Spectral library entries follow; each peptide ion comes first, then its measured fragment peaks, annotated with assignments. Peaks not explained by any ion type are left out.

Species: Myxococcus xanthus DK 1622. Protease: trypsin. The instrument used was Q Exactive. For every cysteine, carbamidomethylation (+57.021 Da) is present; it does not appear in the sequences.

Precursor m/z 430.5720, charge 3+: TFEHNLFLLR
<peaks>
[120.081, 999] imm F
[221.128, 420] a2
[175.119, 341] y1
[110.072, 311] imm H
[548.354, 241] y4
[401.289, 235] y3
[775.481, 217] y6
[456.774, 160] y7(2+)
[249.123, 159] b2
[288.204, 133] y2
[661.444, 97] y5
[231.113, 72] b2-H2O
[158.093, 63] y1-NH3
[102.055, 60] imm E
[271.177, 33] y2-NH3
</peaks>
Posterior probability: 99%

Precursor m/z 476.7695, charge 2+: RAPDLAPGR
<peaks>
[86.097, 999] imm L/I
[70.066, 695] imm P
[175.119, 536] y1
[513.314, 478] y5
[440.226, 394] b4
[468.254, 236] precursor-NH3(2+)
[312.166, 220] y3-NH3
[624.347, 207] b6
[112.087, 181] imm R-NH3
[157.109, 163] y1-H2O
[725.389, 133] y7
[796.430, 108] y8
[329.194, 104] y3
[158.093, 86] y1-NH3
[226.119, 83] internal-APG
[596.349, 50] a6
[88.040, 46] imm D
[211.120, 45] b2-NH3
</peaks>
Posterior probability: 99%

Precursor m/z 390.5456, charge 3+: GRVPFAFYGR
<peaks>
[120.081, 999] imm F
[395.204, 314] y3
[313.198, 295] b3
[175.119, 244] y1
[542.272, 222] y4
[136.076, 209] imm Y
[232.141, 155] y2
[557.320, 147] b5
[613.311, 140] y5
[628.357, 109] b6
[600.361, 101] a6
[158.092, 86] y1-NH3
[215.114, 86] y2-NH3
[529.329, 85] a5
[214.129, 84] b2
[285.203, 58] a3
[378.177, 54] y3-NH3
[191.118, 42] internal-FA-CO
[112.087, 41] imm R-NH3
[205.628, 34] b4(2+)
[197.103, 21] b2-NH3
[219.113, 17] internal-FA
</peaks>
Posterior probability: 99%

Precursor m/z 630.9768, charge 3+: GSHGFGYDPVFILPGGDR
<peaks>
[501.242, 999] y5
[874.478, 378] y8
[821.322, 315] b8
[614.326, 284] y6
[175.119, 239] y1
[727.410, 226] y7
[1017.439, 220] b10
[251.125, 188] y5(2+)
[136.076, 162] imm Y
[1164.511, 159] b11
[404.188, 92] y4
[803.308, 90] b8-H2O
[484.215, 85] y5-NH3
[459.688, 72] b9(2+)
[706.293, 69] b7
[509.225, 55] b10(2+)
[344.197, 44] internal-PVF
[486.211, 44] b5
[411.167, 44] b8(2+)
[918.376, 42] b9
[327.129, 42] internal-PGGD
[1277.591, 41] b12
[457.278, 40] internal-PVFI
</peaks>
Posterior probability: 99%

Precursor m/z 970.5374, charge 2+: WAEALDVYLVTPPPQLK
<peaks>
[679.414, 999] y6
[780.460, 278] y7
[582.362, 275] y5
[1155.676, 204] y10
[258.124, 150] b2
[159.092, 147] imm W
[1369.767, 133] y12
[387.166, 130] b3
[992.618, 122] y9
[485.308, 108] y4
[458.203, 107] b4
[879.531, 87] y8
[272.124, 80] internal-AEA
[686.313, 78] b6
[230.130, 72] a2
[533.309, 66] internal-PPPQL
[1254.734, 58] y11
[201.087, 55] internal-AE
[226.119, 54] internal-PQ
[785.387, 48] b7
[420.223, 46] internal-PPPQ
[571.291, 43] b5
[1482.858, 40] y13
[429.199, 38] internal-EALD
[948.453, 37] b8
[543.292, 32] a5
[385.207, 32] internal-AEAL
[491.251, 32] internal-LDVY
[1553.888, 30] y14
[147.113, 30] y1
[136.076, 29] imm Y
[260.197, 29] y2
[378.167, 26] internal-DVY
[668.308, 24] b6-H2O
[300.157, 24] internal-ALD
[1061.539, 23] b9
[201.123, 22] internal-VT
[185.128, 20] internal-AL
</peaks>
Posterior probability: 90%